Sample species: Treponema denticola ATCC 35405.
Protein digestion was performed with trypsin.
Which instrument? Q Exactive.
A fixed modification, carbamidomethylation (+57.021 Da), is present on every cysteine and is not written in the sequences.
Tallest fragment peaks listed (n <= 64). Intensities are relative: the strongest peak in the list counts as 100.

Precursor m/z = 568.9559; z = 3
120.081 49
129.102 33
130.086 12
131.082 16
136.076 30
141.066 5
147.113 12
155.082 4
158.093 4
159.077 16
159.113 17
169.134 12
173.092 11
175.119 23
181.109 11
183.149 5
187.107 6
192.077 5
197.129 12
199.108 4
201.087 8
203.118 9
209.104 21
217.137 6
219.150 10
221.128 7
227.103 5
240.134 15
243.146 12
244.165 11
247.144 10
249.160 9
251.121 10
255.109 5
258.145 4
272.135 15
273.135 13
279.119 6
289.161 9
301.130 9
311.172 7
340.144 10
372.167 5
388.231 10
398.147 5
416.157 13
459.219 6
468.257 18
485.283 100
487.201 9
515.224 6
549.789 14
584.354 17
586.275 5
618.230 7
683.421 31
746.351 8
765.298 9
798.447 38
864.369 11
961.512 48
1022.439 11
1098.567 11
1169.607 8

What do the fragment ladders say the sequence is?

The neutral mass calculated from the precursor m/z 568.9559 and charge 3+ is 1703.846 Da.

The y ions, taken from the C-terminus, build up from water plus a proton (19.018):
y1 175.119: +156.101 = R
y2 289.161: +114.042 = N
y3 388.231: +99.070 = V
y4 485.283: +97.052 = P
y5 584.354: +99.071 = V
y6 683.421: +99.067 = V
y7 798.447: +115.026 = D
y8 961.512: +163.065 = Y
y9 1098.567: +137.055 = H
y10 1169.607: +71.040 = A
From: last y ion; to: whole peptide (MH+); difference: 535.25 = a gap of unknown composition

b ladder, starting at 1.007 for a proton, read from the N-terminus:
b2 159.077: +158.070 = a gap that may be A + S, or G + T (this step gives no order)
b3 258.145: +99.068 = V
b ion 1022.439: +764.294 = a gap of unknown composition

Joining the ladders at b 258.145 and y 1169.607: 278.11 = a gap that may be D + Y, or F + M (this step gives no order)

The steps fix (158.070 Da)V(278.11 Da)AHYDVVPVNR, where a mass stands for residues that they leave open.

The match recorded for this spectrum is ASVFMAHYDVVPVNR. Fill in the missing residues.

- AS: calculated 158.069, observed 158.070
- FM: calculated 278.109, observed 278.11
Peptide mass: 1703.845 Da (calculated).

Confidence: very strong, 99%
Labelled peaks: y4 = 485.283, imm(F) = 120.081, y8 = 961.512, y7 = 798.447, y6 = 683.421, imm(Y) = 136.076, y1 = 175.119, int AH = 209.104, y4-NH3 = 468.257, int SV-CO = 159.113, y5 = 584.354, a2 = 131.082, b2 = 159.077, y2-NH3 = 272.135, b3-H2O = 240.134, y9++ = 549.789, int HY-CO = 273.135, int HYD = 416.157, y4++ = 243.146, int VP-CO = 169.134, int VP = 197.129, y9 = 1098.567, int AH-CO = 181.109, b9 = 1022.439, y3 = 388.231, int VF-CO = 219.150, int FM-CO = 251.121, int MAH = 340.144, int VF = 247.144, y2 = 289.161, int HY = 301.130, y10 = 1169.607, int PVN = 311.172, int FM = 279.119, int SV = 187.107, int HYDV = 515.224, int AHY = 372.167, b2-H2O = 141.066, y1-NH3 = 158.093, b3 = 258.145